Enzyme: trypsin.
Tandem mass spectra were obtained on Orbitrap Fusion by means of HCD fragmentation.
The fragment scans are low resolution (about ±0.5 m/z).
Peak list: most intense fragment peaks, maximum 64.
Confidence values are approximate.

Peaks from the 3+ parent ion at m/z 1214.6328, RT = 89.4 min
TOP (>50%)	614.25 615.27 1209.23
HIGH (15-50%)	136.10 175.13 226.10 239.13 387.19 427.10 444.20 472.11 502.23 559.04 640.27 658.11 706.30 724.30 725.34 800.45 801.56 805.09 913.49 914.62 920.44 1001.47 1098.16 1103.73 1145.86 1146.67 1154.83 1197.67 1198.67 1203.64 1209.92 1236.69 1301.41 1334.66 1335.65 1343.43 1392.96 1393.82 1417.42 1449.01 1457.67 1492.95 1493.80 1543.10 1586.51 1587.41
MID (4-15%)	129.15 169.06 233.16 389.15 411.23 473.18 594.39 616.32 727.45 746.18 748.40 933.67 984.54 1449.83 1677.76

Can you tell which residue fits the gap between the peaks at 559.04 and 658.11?
Here the gap is 99.07, a match for valine (V) with its residue mass of 99.07.

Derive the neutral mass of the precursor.
Take the m/z, subtract 1.00728, multiply what remains by 3, and you get 3640.877 Da.

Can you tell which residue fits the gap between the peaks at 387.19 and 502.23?
A gap of 115.04 fits aspartate (D), residue mass 115.03.

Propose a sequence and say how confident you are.
GNYHSVSITINATHIEQVETLYEELGKIDIVR (confidence 0.99)

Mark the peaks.
imm Y at 136.10 | y1 at 175.13 | y3 at 387.19 | b4 at 472.11 | y4 at 502.23 | b5 at 559.04 | y5 at 615.27 | y5 isotope at 616.32 | b6-H2O at 640.27 | b6 at 658.11 | y12++ at 724.30 | b14++ at 748.40 | y7 at 800.45 | y7 isotope at 801.56 | b15++ at 805.09 | y8 at 913.49 | b17++ at 933.67 | b20++ at 1098.16 | b21++ at 1154.83 | y11 at 1334.66 | y11 isotope at 1335.65 | y24++ at 1392.96 | y25++ at 1449.01 | y26++ at 1492.95 | y14 at 1677.76